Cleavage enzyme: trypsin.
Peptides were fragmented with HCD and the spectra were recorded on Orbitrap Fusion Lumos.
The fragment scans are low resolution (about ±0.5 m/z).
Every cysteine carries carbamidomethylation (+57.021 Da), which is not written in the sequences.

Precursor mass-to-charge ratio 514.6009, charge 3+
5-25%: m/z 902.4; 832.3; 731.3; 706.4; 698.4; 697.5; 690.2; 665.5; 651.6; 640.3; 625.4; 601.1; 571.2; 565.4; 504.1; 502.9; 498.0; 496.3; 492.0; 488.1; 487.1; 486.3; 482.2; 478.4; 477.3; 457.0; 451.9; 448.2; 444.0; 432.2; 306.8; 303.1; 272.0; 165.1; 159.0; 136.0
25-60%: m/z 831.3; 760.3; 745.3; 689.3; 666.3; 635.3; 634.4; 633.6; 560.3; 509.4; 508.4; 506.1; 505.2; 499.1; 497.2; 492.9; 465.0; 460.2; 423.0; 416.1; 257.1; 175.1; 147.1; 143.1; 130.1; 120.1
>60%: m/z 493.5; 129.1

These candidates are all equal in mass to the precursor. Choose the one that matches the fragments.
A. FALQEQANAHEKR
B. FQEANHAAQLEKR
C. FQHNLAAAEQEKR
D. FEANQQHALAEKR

C fits best.

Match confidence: near certain
Fragment matches: 175.1 [y(1)] | 303.1 [y(2)] | 432.2 [y(3)] | 560.3 [y(4)] | 689.3 [y(5)] | 760.3 [y(6)] | 831.3 [y(7)] | 416.1 [y(7)(2+)] | 902.4 [y(8)] | 451.9 [y(8)(2+)] | 508.4 [y(9)(2+)] | 565.4 [y(10)(2+)] | 633.6 [y(11)(2+)] | 423.0 [y(11)(3+)] | 640.3 [b(5)] | 492.0 [b(9)(2+)] | 120.1 [immonium F] | 690.2 [y(5)+i] | 832.3 [y(7)+i]